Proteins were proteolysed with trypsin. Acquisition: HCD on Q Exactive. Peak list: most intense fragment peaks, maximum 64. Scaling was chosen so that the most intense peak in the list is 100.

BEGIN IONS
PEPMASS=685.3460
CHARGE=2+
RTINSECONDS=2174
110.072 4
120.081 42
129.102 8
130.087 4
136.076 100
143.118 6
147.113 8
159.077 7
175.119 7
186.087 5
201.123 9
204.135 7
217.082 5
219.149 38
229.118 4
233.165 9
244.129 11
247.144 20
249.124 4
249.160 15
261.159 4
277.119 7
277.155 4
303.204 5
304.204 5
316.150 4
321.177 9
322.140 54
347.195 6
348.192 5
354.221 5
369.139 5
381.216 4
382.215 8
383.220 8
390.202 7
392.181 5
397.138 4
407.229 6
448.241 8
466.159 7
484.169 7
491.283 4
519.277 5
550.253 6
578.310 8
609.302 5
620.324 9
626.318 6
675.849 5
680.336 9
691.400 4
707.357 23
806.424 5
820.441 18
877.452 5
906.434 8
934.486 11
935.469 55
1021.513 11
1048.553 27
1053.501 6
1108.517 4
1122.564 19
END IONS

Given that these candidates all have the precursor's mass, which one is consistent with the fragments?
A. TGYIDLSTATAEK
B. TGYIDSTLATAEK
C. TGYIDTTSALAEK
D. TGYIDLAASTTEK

TGYIDLSTATAEK, labeled A. In terms of matched b and y ions, the counts are 12 for A, 10 for B, 8 for C and 8 for D.

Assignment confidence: 0.99
Fragment matches:
  136.076 imm(Y)
  935.469 y9
  322.140 b3
  1048.553 y10
  707.357 y7
  820.441 y8
  249.160 YI-CO internal
  244.129 ATA internal
  620.324 y6
  201.123 LS internal
  129.102 y1-H2O
  147.113 y1
  448.241 y4
  159.077 b2
  550.253 b5
  347.195 y3
  392.181 YID internal
  519.277 y5
  229.118 ID internal
  277.155 YI internal
  130.087 y1-NH3
  316.150 DLS internal
Further peaks fit a co-eluting peptide: VFTSGADLSGISSK, charge 2, m/z 684.85; its peaks: b2 247.144, y3 321.177, b3 348.192, y5 491.283, y7 691.400, y8 806.424, y10 934.486, y11 1021.513, y12 1122.564